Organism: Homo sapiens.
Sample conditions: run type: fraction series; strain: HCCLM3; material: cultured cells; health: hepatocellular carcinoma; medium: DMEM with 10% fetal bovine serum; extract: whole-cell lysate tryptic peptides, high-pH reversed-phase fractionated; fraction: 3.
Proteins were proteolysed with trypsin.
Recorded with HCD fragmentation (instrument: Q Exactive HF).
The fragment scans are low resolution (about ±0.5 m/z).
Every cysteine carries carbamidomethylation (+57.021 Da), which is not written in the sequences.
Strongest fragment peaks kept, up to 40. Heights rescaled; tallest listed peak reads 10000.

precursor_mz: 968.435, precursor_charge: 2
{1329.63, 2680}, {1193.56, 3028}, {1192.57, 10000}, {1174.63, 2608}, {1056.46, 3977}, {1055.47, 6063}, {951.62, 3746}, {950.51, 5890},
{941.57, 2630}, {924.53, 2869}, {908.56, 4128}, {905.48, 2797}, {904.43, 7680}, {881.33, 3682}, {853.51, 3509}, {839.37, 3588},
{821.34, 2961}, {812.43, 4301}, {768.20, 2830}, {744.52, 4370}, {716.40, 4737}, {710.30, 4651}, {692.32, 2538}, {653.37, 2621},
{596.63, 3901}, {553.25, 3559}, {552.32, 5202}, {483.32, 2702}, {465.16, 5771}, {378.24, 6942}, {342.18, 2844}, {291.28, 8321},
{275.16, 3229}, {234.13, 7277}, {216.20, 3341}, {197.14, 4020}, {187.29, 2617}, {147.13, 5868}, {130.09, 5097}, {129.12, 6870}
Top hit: LTTSGFHHSEEGTSSSGSK (confidence 0.99)
Modified residues: none
Calculated monoisotopic mass: 1934.8606 Da
Bonds covered: 12 of 18
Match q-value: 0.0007
Protein match: Centrosomal protein of 170 kDa (CEP170, Q5SW79)
Residues: 563-581
Taxon: Homo sapiens
Measured neutral mass: 1934.855 Da
Residues the ladder does not order: L1-F6, S9-E10
Peaks accounted for: 147.13 -> y1, 234.13 -> y2, 291.28 -> y3, 378.24 -> y4, 465.16 -> y5, 552.32 -> y6, 653.37 -> y7, 710.30 -> y8, 839.37 -> y9, 1055.47 -> y11, 1192.57 -> y12, 596.63 -> y12++, 1329.63 -> y13, 744.52 -> b7, 881.33 -> b8, 129.12 -> y1-H2O, 692.32 -> y8-H2O, 821.34 -> y9-H2O, 1174.63 -> y12-H2O, 197.14 -> b2-H2O, 950.51 -> b9-H2O, 187.29 -> a2, 716.40 -> a7, 951.62 -> b9-H2O M+1, 1056.46 -> y11 M+1, 1193.56 -> y12 M+1